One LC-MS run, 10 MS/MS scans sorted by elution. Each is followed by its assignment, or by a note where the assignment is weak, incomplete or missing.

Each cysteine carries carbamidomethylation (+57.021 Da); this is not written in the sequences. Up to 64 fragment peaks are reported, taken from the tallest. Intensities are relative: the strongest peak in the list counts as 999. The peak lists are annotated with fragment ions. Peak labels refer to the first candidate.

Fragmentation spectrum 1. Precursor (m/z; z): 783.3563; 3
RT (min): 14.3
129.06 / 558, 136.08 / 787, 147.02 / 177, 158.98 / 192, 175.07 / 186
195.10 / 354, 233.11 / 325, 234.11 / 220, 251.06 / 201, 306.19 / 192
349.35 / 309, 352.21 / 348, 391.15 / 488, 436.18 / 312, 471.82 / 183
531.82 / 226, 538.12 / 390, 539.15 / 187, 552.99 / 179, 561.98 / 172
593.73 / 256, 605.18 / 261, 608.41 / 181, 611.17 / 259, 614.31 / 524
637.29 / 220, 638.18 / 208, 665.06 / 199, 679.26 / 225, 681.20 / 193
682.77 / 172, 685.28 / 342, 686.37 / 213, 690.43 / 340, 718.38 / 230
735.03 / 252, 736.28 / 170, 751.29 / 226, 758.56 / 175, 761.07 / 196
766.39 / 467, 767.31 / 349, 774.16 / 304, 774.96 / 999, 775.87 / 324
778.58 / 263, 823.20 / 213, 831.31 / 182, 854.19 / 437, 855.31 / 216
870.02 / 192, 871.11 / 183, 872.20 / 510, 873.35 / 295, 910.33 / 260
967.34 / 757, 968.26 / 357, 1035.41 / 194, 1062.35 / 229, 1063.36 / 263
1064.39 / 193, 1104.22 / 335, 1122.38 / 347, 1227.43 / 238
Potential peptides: unassigned

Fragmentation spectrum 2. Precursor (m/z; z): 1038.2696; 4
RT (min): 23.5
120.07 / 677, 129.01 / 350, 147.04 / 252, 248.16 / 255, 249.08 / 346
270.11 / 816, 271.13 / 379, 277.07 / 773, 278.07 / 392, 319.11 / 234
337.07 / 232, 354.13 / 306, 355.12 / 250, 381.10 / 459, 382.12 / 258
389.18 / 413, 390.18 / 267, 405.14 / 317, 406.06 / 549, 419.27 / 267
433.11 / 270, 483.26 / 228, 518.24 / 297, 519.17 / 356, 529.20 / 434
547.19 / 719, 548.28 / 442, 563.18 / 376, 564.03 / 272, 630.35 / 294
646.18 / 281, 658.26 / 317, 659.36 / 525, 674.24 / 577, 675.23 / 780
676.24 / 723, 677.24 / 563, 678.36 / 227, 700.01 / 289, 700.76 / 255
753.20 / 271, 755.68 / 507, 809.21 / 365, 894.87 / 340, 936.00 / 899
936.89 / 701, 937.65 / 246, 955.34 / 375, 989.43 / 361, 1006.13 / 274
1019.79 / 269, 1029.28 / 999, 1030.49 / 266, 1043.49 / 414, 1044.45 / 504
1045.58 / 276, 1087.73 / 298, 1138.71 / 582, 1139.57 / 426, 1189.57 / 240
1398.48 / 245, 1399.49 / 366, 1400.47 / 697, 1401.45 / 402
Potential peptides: no reliable match

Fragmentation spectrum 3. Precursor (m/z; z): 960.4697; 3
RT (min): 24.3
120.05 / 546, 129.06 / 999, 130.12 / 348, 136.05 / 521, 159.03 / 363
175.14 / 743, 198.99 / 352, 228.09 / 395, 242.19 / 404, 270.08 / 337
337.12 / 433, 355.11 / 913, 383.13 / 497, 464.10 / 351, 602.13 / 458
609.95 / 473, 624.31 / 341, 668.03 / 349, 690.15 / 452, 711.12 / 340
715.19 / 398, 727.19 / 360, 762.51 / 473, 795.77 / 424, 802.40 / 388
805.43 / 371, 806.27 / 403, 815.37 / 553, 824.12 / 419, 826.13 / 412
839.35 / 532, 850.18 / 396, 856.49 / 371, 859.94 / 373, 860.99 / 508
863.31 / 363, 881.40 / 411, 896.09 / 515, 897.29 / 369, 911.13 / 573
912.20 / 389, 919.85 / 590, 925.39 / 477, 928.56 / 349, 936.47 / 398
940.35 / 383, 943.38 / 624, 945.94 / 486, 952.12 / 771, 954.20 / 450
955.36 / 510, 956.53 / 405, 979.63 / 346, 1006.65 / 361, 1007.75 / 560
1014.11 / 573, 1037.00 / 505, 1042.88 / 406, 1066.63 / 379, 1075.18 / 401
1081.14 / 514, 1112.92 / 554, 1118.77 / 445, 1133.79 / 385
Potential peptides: no peptide assigned

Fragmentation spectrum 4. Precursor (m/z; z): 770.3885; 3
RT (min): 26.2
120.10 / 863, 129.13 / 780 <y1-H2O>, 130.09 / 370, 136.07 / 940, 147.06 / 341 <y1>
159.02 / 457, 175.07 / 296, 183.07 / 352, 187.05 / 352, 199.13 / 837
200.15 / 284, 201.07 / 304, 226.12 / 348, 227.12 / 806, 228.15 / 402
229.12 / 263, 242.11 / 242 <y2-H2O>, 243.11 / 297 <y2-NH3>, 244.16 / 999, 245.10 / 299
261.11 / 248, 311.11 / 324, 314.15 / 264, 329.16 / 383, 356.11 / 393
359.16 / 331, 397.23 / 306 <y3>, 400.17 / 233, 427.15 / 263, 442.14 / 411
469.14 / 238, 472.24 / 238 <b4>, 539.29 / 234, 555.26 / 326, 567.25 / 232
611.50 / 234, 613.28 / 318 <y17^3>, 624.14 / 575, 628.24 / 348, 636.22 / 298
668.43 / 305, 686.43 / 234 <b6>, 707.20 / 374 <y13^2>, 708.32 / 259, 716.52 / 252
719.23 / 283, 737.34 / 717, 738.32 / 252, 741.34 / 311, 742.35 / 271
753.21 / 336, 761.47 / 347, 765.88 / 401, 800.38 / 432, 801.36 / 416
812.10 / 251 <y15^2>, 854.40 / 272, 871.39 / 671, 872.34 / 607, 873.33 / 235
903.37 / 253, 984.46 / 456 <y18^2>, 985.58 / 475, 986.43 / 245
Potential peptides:
1. LNIMVDPLEATVSCSGSHHIK as its M+1 isotope [0.35]
2. something else [0.65]

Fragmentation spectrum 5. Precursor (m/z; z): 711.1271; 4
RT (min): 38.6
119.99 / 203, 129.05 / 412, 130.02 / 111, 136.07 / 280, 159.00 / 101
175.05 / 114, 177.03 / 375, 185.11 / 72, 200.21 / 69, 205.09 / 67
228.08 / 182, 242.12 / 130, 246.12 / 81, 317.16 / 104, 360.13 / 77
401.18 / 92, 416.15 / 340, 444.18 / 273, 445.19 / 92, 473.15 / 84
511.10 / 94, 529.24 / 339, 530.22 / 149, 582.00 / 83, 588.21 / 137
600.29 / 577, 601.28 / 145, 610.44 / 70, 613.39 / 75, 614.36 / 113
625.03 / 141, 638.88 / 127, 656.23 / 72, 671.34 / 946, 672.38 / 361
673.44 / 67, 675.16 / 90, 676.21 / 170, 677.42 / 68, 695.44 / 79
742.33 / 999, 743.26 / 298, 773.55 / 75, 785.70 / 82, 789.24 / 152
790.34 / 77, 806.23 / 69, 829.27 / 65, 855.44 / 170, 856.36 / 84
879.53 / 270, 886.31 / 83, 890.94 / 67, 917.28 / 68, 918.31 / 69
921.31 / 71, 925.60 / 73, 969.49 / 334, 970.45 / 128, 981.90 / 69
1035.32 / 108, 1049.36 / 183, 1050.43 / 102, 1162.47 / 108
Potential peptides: unassigned

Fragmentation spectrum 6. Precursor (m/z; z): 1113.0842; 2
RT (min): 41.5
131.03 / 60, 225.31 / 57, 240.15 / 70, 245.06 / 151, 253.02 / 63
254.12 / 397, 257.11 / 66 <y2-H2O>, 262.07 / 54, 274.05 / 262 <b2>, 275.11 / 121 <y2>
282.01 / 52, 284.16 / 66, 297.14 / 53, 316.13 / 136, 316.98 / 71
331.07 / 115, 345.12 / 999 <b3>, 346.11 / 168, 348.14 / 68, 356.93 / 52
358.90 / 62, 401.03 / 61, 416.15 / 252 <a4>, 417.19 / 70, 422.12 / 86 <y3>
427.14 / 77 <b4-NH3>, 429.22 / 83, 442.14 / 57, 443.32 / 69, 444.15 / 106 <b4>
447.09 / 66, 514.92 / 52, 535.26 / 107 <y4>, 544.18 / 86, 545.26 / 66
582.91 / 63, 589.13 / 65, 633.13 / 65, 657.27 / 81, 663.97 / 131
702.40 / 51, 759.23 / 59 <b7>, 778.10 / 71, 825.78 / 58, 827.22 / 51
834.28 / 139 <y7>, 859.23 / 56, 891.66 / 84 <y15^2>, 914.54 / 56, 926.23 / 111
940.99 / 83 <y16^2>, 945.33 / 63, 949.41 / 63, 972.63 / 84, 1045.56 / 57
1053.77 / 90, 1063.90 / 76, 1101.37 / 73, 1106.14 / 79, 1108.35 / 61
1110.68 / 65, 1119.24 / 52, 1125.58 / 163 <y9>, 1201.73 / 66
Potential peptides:
1. LCAVPFALDLYQGLELFQK [0.98]
Precursor mass error: -2.9 ppm; Cleavages seen: 9 of 18

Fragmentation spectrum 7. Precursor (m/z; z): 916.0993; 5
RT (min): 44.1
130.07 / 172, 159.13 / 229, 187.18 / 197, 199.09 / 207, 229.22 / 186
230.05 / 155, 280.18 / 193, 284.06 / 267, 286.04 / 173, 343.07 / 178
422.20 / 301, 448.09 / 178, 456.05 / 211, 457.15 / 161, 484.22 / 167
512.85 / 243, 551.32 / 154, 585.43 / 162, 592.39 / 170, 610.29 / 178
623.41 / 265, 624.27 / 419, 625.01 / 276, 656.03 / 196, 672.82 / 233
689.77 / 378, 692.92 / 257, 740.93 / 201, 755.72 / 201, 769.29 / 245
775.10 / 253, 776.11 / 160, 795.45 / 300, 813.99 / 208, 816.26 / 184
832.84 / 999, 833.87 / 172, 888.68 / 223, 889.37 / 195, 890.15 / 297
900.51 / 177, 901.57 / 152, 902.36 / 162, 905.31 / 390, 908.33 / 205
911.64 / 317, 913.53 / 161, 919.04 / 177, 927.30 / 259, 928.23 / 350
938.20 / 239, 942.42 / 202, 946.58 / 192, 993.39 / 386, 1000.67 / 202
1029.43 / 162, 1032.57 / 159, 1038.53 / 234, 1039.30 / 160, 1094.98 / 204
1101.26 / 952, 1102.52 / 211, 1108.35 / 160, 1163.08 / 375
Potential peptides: unknown

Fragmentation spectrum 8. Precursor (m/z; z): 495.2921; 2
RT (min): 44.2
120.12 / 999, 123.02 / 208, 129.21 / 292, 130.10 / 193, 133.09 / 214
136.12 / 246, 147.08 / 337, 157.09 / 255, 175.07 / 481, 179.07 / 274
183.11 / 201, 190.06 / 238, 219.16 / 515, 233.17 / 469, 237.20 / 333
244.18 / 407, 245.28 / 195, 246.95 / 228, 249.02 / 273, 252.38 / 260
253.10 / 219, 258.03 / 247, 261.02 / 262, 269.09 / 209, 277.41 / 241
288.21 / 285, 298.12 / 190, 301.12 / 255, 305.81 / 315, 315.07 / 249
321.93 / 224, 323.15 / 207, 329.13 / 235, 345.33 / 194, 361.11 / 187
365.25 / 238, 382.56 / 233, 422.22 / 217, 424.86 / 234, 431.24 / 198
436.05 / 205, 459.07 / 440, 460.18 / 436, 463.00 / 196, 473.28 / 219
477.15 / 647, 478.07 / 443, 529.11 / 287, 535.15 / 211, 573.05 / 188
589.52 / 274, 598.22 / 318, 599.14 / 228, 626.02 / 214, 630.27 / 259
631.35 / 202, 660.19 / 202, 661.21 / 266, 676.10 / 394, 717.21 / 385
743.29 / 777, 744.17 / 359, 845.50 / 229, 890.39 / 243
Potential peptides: unknown

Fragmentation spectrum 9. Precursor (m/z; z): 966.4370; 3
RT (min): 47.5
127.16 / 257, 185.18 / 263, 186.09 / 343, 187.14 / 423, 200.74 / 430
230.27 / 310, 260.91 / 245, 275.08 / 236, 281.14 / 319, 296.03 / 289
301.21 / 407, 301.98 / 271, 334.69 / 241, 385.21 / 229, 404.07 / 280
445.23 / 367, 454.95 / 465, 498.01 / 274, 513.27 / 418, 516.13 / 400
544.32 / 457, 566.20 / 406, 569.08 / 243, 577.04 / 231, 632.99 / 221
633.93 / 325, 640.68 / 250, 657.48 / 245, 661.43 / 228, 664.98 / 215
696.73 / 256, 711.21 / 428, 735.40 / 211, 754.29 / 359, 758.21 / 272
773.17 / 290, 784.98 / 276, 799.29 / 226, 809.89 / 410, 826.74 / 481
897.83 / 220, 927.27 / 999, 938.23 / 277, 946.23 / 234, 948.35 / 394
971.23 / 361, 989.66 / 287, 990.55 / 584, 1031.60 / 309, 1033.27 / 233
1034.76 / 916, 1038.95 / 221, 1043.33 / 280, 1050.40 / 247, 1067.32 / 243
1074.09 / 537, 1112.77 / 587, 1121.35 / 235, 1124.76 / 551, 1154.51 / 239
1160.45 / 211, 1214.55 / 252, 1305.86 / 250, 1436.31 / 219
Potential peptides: none found

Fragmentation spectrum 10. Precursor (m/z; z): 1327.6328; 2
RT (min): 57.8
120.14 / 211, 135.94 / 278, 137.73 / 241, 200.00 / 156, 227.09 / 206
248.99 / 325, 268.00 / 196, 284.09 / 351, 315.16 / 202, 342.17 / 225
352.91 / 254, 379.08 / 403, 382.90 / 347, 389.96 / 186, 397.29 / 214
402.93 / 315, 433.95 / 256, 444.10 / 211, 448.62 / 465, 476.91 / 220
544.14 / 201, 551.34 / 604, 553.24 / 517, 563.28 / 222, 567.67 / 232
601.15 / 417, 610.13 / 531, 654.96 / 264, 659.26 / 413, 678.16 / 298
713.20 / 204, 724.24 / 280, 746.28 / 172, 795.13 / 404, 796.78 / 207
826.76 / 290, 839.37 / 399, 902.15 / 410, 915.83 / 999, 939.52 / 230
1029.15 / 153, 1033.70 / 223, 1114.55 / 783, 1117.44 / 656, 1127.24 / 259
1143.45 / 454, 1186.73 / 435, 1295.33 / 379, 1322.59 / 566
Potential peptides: unidentified

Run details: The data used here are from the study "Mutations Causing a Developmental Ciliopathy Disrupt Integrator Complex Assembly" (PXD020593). The study's record names Drosophila melanogaster and Homo sapiens. Sample details: strain: S2. Enzymatic digestion was performed using trypsin. Instrument for these spectra: Orbitrap Fusion. Fragment masses are of low resolution, good to about 0.5 m/z.